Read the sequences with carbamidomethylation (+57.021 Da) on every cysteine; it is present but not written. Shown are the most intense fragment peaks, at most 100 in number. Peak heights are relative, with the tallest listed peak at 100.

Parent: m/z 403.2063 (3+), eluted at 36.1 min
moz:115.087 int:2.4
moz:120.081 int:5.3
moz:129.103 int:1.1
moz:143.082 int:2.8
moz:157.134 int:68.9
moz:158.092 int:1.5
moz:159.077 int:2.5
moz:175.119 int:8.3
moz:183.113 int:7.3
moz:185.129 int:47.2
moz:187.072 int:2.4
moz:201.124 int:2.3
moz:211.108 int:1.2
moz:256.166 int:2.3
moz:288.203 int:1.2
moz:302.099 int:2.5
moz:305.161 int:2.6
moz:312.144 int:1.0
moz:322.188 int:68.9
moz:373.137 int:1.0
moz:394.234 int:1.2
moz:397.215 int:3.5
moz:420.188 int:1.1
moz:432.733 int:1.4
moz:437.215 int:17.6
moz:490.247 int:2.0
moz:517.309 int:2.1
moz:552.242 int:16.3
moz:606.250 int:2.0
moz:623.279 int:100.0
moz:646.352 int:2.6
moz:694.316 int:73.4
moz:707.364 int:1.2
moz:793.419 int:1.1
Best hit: EVDAFEDVKR - probable, 90%
Formula: C52H82N14O19
Precursor error: +7.4 ppm
Explained intensity: 7%
Cleavages seen: 6 of 9
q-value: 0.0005
Source protein: Phosphoglucomutase (KB449_35455, A0ABT6TUQ0)
Residues the ladder does not order: E1-V2, D7-K9
Annotation:
120.08  immonium F
158.09  y1-NH3
175.12  y1
201.12  a2
211.11  b2-H2O
397.22  y6(2+)
432.73  y7(2+)
490.25  y8(2+)
517.31  y4
646.35  y5
793.42  y6

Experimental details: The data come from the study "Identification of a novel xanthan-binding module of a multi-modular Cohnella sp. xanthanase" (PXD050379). The sample was sourced from Cohnella sp. Conditions of this sample: strain: 56 VKM B-36720; genome: JAZDQE000000000; material: culture supernatant (secretome); extract: in-gel tryptic digest. Proteins were cut into peptides with trypsin. Acquisition details: instrument Q Exactive HF, fragmentation HCD.